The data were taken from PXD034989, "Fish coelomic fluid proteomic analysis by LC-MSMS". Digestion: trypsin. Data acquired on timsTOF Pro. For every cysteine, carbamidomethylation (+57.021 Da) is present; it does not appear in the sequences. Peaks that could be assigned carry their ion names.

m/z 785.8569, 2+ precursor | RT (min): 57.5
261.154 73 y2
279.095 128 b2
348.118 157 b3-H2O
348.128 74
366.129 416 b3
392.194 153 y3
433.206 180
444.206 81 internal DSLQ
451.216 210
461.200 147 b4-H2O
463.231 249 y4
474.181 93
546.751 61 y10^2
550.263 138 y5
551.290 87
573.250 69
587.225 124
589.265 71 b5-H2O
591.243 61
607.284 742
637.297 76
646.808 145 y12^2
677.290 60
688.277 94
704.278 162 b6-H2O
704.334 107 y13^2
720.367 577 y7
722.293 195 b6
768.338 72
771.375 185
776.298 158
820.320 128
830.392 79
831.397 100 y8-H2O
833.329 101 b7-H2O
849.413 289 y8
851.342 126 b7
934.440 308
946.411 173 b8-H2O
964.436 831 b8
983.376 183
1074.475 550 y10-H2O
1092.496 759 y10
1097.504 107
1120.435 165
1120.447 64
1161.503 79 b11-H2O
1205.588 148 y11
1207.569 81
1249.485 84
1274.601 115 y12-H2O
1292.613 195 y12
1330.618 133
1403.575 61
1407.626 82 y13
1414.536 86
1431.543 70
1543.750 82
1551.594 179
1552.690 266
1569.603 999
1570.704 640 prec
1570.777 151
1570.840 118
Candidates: {"YDSLQDELGSAMNK": 0.99}
Elemental formula: C65H103N17O26S
Precursor mass error: +0.7 ppm
Intensity explained: 56%
Cleavages seen: 11 of 13
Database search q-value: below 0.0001
Protein: Leucine-rich repeat-containing protein DDB_G0290503 isoform X1 (LOC106569441, A0ABM3CUI0)
Protein positions: 1420-1433